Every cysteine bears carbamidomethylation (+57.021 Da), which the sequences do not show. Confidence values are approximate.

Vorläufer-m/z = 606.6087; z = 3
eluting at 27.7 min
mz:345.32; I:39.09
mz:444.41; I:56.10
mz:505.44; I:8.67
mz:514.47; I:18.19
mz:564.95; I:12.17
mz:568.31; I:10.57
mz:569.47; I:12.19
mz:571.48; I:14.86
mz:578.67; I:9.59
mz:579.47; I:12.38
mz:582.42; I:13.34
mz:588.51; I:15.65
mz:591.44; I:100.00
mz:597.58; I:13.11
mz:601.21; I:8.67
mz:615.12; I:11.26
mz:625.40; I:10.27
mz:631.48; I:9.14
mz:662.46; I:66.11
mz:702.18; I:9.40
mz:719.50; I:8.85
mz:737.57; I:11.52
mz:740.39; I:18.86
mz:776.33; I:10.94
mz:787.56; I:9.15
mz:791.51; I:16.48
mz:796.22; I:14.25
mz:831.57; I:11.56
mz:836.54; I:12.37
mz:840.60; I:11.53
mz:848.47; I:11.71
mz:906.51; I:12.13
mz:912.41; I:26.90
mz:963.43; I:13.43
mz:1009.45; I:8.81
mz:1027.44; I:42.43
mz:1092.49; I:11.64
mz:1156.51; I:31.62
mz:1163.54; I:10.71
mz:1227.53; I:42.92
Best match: YRTM(ox)GDGDDEAFVAVR, probability 0.99
PTMs: oxidation on M4; Formula: C76H116N22O28S; Monoisotopic mass: 1816.8050 Da; Mass error: -0.4 ppm; Matched intensity: 71%; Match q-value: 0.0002; Measured neutral mass: 1816.804 Da; Order not fixed by the main ion series: Y1-M4, G7-D8, A14-R16
Interpreted peaks: 345.32 y3 | 444.41 y4 | 591.44 y5 | 662.46 y6 | 791.51 y7 | 906.51 y8 | 597.58 y11^2 | 568.31 b4 | 625.40 b5 | 740.39 b6 | 912.41 b8 | 1027.44 b9 | 514.47 b9^2 | 1156.51 b10 | 578.67 b10^2 | 1227.53 b11 | 737.57 b13^2 | 588.51 y11-18^2 | 1009.45 b9-18 | 505.44 b9-18^2

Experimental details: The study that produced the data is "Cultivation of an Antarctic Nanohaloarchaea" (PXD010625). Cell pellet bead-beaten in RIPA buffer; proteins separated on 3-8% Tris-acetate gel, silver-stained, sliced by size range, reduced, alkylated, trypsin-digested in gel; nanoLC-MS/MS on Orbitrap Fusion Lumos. Experimental condition: run type: fraction series; organism: Candidatus Nanohaloarchaeum antarcticus with Halorubrum lacusprofundi (enrichment co-culture); material: cells (whole cell protein extract); extract: SDS-PAGE gel slice, in-gel trypsin digest; fraction: gel slice 95-175 kDa. The peptides result from digestion with trypsin. Instrument of acquisition: Orbitrap Fusion Lumos. Fragment tolerance: 0.5 m/z.